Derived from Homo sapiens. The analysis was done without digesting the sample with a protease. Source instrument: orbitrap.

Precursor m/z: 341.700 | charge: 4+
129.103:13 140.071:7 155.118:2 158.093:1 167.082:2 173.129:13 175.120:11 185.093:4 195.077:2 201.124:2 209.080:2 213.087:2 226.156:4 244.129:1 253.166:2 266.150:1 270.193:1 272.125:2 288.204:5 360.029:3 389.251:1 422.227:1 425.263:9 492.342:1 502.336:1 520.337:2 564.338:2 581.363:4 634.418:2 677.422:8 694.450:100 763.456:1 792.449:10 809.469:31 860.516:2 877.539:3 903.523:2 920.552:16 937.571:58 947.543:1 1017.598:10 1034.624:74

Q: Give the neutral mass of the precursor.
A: By the relation M = (m/z − 1.00728) × 4, M is 1362.771 Da.

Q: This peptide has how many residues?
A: 11 residues long.

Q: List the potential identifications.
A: ETVPKDLRHLR (0.99)

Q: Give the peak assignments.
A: y1 at 175.120, y2 at 288.204, y3 at 425.263, y4 at 581.363, y5 at 694.450, y6 at 809.469, y7 at 937.571, y8 at 1034.624, y1-NH3 at 158.093, y2-H2O at 270.193, y4-NH3 at 564.338, y5-NH3 at 677.422, y6-NH3 at 792.449, y7-NH3 at 920.552, y8-NH3 at 1017.598, b2-H2O at 213.087, int(TV-CO) at 173.129, int(TV) at 201.124, int(PK) at 226.156, int(KD) at 244.129, int(LRHL) at 520.337

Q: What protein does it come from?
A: Transcription elongation factor SPT4 (SUPT4H1, P63272), residues 4 to 14.